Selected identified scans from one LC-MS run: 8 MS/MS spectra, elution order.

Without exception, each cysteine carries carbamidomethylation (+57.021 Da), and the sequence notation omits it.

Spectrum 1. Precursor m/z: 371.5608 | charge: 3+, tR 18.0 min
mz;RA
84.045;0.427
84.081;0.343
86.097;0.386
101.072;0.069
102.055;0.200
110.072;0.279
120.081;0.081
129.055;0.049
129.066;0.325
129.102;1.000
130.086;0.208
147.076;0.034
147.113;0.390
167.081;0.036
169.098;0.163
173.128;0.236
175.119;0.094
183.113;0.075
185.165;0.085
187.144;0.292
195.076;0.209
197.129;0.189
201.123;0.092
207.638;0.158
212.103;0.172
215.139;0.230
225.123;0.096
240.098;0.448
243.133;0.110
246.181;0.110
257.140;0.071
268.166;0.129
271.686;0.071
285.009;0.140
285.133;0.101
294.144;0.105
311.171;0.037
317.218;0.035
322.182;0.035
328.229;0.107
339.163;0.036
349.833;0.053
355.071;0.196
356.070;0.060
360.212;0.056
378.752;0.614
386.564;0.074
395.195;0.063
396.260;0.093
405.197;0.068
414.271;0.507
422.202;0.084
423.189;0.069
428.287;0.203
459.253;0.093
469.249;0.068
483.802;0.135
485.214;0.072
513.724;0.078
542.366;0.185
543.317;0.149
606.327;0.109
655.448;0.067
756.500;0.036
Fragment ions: 147.113 = y1, 246.181 = y2, 317.218 = y3, 414.271 = y4, 207.638 = y4 2+, 542.366 = y5, 271.686 = y5 2+, 655.448 = y6, 328.229 = y6 2+, 756.500 = y7, 378.752 = y7 2+, 428.287 = y8 2+, 129.102 = y1-H2O, 130.086 = y1-NH3, 396.260 = y4-H2O, 483.802 = y9-NH3 2+, 240.098 = b2-H2O, 339.163 = b3-H2O, 102.055 = a1, 268.166 = PAV internal, 84.045 = Imm-E-H2O, 84.081 = Imm-K-NH3, 86.097 = Imm-L/I, 101.072 = Imm-Q
Sequence: EQVTLKPAVK [very high]
PTMs: none
Calculated mass: 1111.6601 Da
Precursor mass error: +0.4 ppm
Backbone bonds with an ion: 8 of 9
From protein: PDZ and LIM domain protein Zasp (PSYICH_LOCUS8488, A0A9P0CZ39)
Taxon: Psylliodes chrysocephalus

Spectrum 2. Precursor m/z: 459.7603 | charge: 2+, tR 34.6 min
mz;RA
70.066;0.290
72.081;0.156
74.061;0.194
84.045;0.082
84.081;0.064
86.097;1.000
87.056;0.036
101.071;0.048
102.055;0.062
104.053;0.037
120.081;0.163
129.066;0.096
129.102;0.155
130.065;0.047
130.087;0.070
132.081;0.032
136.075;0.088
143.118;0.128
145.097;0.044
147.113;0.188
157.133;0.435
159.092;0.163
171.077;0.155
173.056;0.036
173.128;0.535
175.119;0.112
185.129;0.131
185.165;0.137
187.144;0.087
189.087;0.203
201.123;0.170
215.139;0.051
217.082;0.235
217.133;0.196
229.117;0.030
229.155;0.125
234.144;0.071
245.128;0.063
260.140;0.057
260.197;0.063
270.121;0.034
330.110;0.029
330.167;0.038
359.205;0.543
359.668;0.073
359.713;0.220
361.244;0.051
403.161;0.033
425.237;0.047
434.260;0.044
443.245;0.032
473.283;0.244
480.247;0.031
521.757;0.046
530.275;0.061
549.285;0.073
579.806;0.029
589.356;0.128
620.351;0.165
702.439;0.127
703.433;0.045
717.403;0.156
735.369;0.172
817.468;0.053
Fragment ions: 147.113 = y1, 260.197 = y2, 361.244 = y3, 589.356 = y5, 702.439 = y6, 817.468 = y7, 217.082 = b2, 330.167 = b3, 129.102 = y1-H2O, 130.087 = y1-NH3, 229.155 = y4-NH3 2+, 74.061 = a1, 189.087 = a2, 84.081 = Imm-K-NH3, 86.097 = Imm-L/I
Sequence: TDIDLTIK [very high]
PTMs: none
Calculated mass: 917.5070 Da
Precursor mass error: -1.0 ppm
Backbone bonds with an ion: 6 of 7
From protein: Uncharacterized protein (PSYICH_LOCUS333, A0A9P0G6H4)
Taxon: Psylliodes chrysocephalus

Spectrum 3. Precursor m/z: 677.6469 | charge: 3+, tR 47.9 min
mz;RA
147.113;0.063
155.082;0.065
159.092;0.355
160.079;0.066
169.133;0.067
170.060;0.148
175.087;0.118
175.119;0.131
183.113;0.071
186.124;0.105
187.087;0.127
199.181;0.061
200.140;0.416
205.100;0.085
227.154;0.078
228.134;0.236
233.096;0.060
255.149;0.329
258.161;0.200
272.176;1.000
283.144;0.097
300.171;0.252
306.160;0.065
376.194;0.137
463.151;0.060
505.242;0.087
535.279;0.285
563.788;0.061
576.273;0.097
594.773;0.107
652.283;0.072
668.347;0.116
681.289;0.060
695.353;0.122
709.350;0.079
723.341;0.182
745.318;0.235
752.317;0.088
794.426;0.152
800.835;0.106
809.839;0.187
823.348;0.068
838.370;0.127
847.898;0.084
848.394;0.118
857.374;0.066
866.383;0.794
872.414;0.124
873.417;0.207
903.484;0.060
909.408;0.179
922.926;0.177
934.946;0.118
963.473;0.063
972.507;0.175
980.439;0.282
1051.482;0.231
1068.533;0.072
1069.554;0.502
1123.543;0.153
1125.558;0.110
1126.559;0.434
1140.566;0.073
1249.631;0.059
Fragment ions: 175.119 = y1, 376.194 = y4, 505.242 = y5, 576.273 = y6, 723.341 = y7, 838.370 = y8, 909.408 = y9, 594.773 = y12 2+, 652.283 = y13 2+, 745.318 = y15 2+, 809.839 = y16 2+, 866.383 = y17 2+, 922.926 = y18 2+, 300.171 = b2, 980.439 = b8, 1051.482 = b9, 800.835 = y16-H2O 2+, 857.374 = y17-H2O 2+, 272.176 = a2, 159.092 = Imm-W
Sequence: WILEGEDHAAADFAEGGSR [very high]
PTMs: none
Calculated mass: 2029.9130 Da
Precursor mass error: +2.9 ppm
Backbone bonds with an ion: 15 of 18
From protein: Uncharacterized protein (PSYICH_LOCUS665, A0A9P0CKB1)
Taxon: Psylliodes chrysocephalus
Likely also present: NLGPVYEEYLR, charge 2, m/z 676.85; its peaks: 228.134 = b2, 709.350 = y5, 872.414 = y6, 1068.533 = y8, 1125.558 = y9

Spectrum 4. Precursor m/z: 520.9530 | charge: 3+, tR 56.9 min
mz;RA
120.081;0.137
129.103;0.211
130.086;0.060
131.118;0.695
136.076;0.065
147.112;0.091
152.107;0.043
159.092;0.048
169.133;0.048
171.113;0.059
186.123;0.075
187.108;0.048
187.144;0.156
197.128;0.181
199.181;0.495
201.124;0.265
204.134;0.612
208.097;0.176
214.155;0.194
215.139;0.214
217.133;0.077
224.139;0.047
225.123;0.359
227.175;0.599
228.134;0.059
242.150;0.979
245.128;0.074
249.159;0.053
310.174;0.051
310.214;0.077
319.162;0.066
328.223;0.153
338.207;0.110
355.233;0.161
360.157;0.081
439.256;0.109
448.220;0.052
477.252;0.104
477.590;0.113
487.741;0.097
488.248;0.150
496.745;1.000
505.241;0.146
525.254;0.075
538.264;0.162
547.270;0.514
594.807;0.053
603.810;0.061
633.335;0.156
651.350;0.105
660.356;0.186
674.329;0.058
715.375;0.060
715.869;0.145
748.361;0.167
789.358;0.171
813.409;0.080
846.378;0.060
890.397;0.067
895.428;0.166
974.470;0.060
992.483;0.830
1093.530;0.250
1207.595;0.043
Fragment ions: 147.112 = y1, 204.134 = y2, 319.162 = y3, 505.241 = y4, 633.335 = y5, 748.361 = y6, 895.428 = y7, 448.220 = y7 2+, 992.483 = y8, 496.745 = y8 2+, 1093.530 = y9, 547.270 = y9 2+, 603.810 = y10 2+, 660.356 = y11 2+, 242.150 = b2, 355.233 = b3, 129.103 = y1-H2O, 130.086 = y1-NH3, 186.123 = y2-H2O, 187.108 = y2-NH3, 974.470 = y8-H2O, 487.741 = y8-H2O 2+, 538.264 = y9-H2O 2+, 594.807 = y10-H2O 2+, 651.350 = y11-H2O 2+, 715.375 = y12-H2O 2+, 715.869 = y12-NH3 2+, 224.139 = b2-H2O, 225.123 = b2-NH3, 338.207 = b3-NH3, 214.155 = a2, 187.144 = LT-CO internal, 197.128 = LT-H2O internal, 199.181 = LL-CO internal, 215.139 = LT internal, 217.133 = PF-CO internal, 227.175 = LL internal, 245.128 = PF internal, 310.214 = LLT-H2O internal, 328.223 = LLT internal, 360.157 = PFD internal, 488.248 = PFDK internal, 674.329 = PFDKW internal, 789.358 = PFDKWD internal, 120.081 = Imm-F, 159.092 = Imm-W
Sequence: LQLLTPFDKWDGK [very high]
PTMs: none
Calculated mass: 1559.8348 Da
Precursor mass error: +1.5 ppm
Backbone bonds with an ion: 11 of 12
From protein: Aconitate hydratase, mitochondrial (PSYICH_LOCUS15597, A0A9P0GMS2)
Taxon: Psylliodes chrysocephalus

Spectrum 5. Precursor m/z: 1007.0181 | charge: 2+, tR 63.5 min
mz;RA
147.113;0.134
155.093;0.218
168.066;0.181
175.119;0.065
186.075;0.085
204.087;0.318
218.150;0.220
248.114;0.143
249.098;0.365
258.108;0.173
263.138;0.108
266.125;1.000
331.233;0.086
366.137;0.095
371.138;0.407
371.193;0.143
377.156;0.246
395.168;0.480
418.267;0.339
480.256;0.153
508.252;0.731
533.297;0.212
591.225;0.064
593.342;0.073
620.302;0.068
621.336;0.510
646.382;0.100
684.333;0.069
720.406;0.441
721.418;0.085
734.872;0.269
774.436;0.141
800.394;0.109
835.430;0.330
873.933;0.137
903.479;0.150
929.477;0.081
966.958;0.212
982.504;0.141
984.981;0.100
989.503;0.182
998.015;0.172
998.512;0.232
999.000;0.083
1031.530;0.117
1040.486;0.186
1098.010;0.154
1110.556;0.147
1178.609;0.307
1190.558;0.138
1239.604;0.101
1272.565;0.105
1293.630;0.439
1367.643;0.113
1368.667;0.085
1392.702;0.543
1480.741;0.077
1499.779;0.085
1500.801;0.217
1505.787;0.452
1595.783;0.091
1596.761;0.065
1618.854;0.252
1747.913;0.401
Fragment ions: 147.113 = y1, 218.150 = y2, 331.233 = y3, 418.267 = y4, 533.297 = y5, 646.382 = y6, 774.436 = y7, 903.479 = y8, 1031.530 = y9, 1178.609 = y10, 1293.630 = y11, 1392.702 = y12, 1505.787 = y13, 1618.854 = y14, 1747.913 = y15, 266.125 = b2, 395.168 = b3, 508.252 = b4, 621.336 = b5, 720.406 = b6, 835.430 = b7, 982.504 = b8, 1110.556 = b9, 1239.604 = b10, 620.302 = b10 2+, 684.333 = b11 2+, 1480.741 = b12, 1595.783 = b13, 929.477 = y16-H2O 2+, 248.114 = b2-H2O, 249.098 = b2-NH3, 377.156 = b3-H2O, 480.256 = a4, 593.342 = a5, 998.015 = prec-H2O 2+, 998.512 = prec-NH3 2+, 258.108 = QE internal, 371.193 = QEI internal
Sequence: HQEIIVDFQEQIDSLAK [very high]
PTMs: none
Calculated mass: 2012.0215 Da
Precursor mass error: +0.1 ppm
Backbone bonds with an ion: 15 of 16
From protein: Paramyosin (PSYICH_LOCUS13448, A0A9P0GES1)
Taxon: Psylliodes chrysocephalus

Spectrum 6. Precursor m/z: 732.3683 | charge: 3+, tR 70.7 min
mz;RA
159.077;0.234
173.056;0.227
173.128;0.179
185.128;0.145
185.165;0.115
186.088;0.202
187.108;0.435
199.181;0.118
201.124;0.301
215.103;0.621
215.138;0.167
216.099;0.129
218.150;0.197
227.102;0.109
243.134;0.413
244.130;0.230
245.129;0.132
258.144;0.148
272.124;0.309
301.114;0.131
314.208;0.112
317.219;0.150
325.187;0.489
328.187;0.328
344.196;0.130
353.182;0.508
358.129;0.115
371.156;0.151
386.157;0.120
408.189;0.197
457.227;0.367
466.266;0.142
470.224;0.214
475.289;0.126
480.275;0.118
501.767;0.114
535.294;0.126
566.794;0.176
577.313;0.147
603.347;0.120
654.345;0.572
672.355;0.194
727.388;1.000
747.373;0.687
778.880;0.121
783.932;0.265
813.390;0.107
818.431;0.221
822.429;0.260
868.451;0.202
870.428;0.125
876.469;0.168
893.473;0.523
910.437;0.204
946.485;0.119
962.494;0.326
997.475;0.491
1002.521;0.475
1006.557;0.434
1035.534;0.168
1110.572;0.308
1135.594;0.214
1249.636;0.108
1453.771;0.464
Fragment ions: 868.451 = y7, 1110.572 = y9, 1453.771 = y12, 727.388 = y12 2+, 783.932 = y13 2+, 876.469 = y15 2+, 962.494 = y17 2+, 173.056 = b2, 272.124 = b3, 244.130 = a3, 301.114 = DGQ internal, 344.196 = PFV internal
Sequence: DGVGDGQLPFVIEHEVENIK [high]
PTMs: none
Calculated mass: 2194.0906 Da
Precursor mass error: -3.4 ppm
Backbone bonds with an ion: 7 of 19
From protein: Piwi (PSYICH_LOCUS14431, A0A9P0D8T4)
Taxon: Psylliodes chrysocephalus

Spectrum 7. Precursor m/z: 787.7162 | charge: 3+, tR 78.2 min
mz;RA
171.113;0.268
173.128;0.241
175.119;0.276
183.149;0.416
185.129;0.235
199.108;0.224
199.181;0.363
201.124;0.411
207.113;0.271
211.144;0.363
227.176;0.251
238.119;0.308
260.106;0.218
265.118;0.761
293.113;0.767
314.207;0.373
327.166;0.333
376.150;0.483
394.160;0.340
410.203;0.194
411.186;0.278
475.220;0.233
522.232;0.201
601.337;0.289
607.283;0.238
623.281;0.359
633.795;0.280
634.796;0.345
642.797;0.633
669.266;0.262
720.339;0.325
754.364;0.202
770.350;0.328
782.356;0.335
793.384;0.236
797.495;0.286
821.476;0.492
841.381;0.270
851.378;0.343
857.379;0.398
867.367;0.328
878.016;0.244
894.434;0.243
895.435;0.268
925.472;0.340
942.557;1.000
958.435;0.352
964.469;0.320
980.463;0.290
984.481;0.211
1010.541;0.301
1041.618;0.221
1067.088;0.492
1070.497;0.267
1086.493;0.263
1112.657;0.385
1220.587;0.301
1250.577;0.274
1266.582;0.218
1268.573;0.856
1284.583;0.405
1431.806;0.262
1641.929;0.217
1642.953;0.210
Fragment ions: 175.119 = y1, 522.232 = y4, 623.281 = y5, 770.350 = y6, 857.379 = y7, 958.435 = y8, 1086.493 = y10, 1284.583 = y12, 642.797 = y12 2+, 185.129 = b2, 720.339 = b6, 851.378 = b7, 964.469 = b8, 793.384 = y7-CH4SO, 894.434 = y8-CH4SO, 1220.587 = y12-CH4SO, 1266.582 = y12-H2O, 633.795 = y12-H2O 2+, 327.166 = PTGA internal, 895.435 = y8-CH4SO 13C
Sequence: LAMQEFMILPTGATSFTEAM[Oxidation]R [very high]
PTMs: oxidation on M20
Calculated mass: 2360.1215 Da
Precursor mass error: +2.2 ppm
Backbone bonds with an ion: 12 of 20
From protein: Enolase (PSYICH_LOCUS12029, A0A9P0GK15)
Taxon: Psylliodes chrysocephalus

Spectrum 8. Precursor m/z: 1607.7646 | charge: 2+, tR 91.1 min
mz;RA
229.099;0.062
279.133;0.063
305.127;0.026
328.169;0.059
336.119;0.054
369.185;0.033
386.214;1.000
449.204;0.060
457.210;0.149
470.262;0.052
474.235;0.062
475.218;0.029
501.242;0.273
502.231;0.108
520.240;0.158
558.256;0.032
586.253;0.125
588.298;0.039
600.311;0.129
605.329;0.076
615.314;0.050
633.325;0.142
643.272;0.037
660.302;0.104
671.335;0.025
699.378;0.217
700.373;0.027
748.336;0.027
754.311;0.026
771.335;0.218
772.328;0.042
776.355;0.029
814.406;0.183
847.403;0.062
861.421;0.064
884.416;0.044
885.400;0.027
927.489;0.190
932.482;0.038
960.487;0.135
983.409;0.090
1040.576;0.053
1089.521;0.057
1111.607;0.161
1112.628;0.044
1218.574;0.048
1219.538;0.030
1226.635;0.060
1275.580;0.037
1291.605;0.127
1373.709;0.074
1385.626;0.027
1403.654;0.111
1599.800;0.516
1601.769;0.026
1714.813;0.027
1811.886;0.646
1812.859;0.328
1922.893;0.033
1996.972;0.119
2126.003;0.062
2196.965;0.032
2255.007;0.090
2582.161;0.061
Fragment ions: 386.214 = y3, 501.242 = y4, 600.311 = y5, 699.378 = y6, 814.406 = y7, 927.489 = y8, 1040.576 = y9, 1111.607 = y10, 1226.635 = y11, 1373.709 = y12, 1599.800 = y14, 1714.813 = y15, 1811.886 = y16, 1996.972 = y18, 2126.003 = y19, 1291.605 = y23 2+, 520.240 = b5, 633.325 = b6, 861.421 = b8, 960.487 = b9, 1089.521 = b10, 1218.574 = b11, 1275.580 = b12, 1403.654 = b13, 369.185 = y3-NH3, 1922.893 = y17-NH3, 502.231 = b5-H2O, 615.314 = b6-H2O, 1385.626 = b13-H2O, 605.329 = a6, 229.099 = PM internal, 328.169 = PMV internal, 336.119 = GYD internal, 449.204 = LGYD internal, 457.210 = DLPM internal, 586.253 = PMVEE internal, 643.272 = PMVEEG internal
Sequence: ALGYDLPMVEEGQPDPEFDAILDVVDPNR [very high]
PTMs: none
Calculated mass: 3213.5176 Da
Precursor mass error: -0.9 ppm
Backbone bonds with an ion: 20 of 28
From protein: Spectrin alpha chain (PSYICH_LOCUS6512, A0A9P0G8J2)
Taxon: Psylliodes chrysocephalus

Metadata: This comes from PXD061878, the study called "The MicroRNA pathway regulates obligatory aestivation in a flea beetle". The sample analysed here came from Psylliodes chrysocephalus. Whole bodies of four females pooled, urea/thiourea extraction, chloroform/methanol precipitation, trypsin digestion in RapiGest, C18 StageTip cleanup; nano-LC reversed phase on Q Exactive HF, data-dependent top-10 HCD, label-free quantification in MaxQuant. Experimental condition: material: whole body, adult females (pool of 4). The peptides result from digestion with trypsin. MS/MS fragmentation: HCD.